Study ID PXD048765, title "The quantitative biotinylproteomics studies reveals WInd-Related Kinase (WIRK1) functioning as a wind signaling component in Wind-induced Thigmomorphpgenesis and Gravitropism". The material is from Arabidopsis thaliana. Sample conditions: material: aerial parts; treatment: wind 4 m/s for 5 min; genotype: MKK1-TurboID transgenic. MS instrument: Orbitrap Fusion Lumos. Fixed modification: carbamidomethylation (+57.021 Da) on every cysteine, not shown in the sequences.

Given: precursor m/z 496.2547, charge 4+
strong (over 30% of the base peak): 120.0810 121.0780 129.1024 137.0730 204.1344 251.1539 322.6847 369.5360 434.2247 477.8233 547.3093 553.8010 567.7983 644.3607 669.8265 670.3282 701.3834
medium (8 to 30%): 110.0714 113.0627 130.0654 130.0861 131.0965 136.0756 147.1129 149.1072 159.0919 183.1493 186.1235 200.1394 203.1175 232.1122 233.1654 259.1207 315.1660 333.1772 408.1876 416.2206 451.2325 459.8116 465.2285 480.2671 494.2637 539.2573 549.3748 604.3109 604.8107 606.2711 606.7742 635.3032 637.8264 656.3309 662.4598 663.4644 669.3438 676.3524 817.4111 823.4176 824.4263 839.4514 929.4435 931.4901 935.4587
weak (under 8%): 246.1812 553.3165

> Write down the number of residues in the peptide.
Length: 17 residues.

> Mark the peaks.
147.1129 y1 +K
204.1344 y2 +G
333.1772 y3 +E
434.2247 y4 +T
547.3093 y5 +L
644.3607 y6 +P
322.6847 y6^2
701.3834 y7 +G
200.1394 b2 +AK
494.2637 b8^2
567.7983 b9^2 +F
669.8265 b11^2 +M(ox)G
129.1024 y1-H2O
130.0861 y1-NH3
186.1235 y2-H2O
315.1660 y3-H2O
416.2206 y4-H2O
931.4901 y9-CH4SO
110.0714 imm H
120.0810 imm F
159.0919 imm W
670.3282 b11^2 13C

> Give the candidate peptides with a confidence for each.
AKIFFHGWFM(ox)GPLTEGK
Match probability: 99%
Lower-ranked matches: none in contention

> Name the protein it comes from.
Myrosinase 1 (TGG1, P37702), residues 296 to 312.

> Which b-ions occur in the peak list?
b2, b8, b9 and b11.